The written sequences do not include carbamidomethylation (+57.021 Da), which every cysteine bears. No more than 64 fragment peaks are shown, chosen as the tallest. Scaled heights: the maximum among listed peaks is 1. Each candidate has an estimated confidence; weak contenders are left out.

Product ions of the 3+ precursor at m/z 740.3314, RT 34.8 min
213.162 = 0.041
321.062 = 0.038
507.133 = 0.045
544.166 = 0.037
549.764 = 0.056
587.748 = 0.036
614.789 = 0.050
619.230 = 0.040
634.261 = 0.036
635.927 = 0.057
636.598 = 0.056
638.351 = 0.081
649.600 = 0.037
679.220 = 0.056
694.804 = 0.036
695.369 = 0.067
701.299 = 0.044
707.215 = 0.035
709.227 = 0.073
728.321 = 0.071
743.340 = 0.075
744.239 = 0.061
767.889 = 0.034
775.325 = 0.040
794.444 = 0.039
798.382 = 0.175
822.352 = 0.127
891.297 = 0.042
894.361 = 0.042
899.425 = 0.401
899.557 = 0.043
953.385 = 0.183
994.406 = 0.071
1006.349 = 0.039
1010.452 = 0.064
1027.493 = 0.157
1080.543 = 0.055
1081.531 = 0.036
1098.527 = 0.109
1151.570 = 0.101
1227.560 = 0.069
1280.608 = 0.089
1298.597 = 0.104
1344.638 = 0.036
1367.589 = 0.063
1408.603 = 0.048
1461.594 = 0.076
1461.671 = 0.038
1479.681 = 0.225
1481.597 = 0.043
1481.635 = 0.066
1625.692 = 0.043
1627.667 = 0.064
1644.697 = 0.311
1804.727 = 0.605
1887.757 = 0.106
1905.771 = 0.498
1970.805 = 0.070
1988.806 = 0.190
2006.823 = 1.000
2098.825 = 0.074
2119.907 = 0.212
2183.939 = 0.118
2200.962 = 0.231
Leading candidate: VLTTCCGEAEAQTCFDTKK (99%)
PTMs: only the fixed ones
Molecular formula: C90H147N25O34S3
Theoretical neutral mass: 2217.9704 Da
Precursor mass error: +0.9 ppm
Bond coverage: 12 of 18
Observed mass: 2217.972 Da
Residues the ladder does not order: C6-E8, F15-K19
Peak assignments:
| m/z | ion |
|---|---|
| 213.162 | b2+ |
| 507.133 | internal-CCGE |
| 549.764 | y9++ |
| 635.927 | y16+++ |
| 638.351 | y5+ |
| 798.382 | y6+ |
| 894.361 | y15-NH3++ |
| 899.425 | y7+ |
| 953.385 | y16++ |
| 1010.452 | y8-NH3+ |
| 1027.493 | y8+ |
| 1098.527 | y9+ |
| 1227.560 | y10+ |
| 1280.608 | y11-H2O+ |
| 1298.597 | y11+ |
| 1627.667 | y14-NH3+ |
| 1644.697 | y14+ |
| 1804.727 | y15+ |
| 1887.757 | y16-H2O+ |
| 1905.771 | y16+ |
| 1988.806 | y17-H2O+ |
| 2006.823 | y17+ |
| 2119.907 | y18+ |

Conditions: The peptides come from proteins digested with trypsin. Spectra from timsTOF Pro.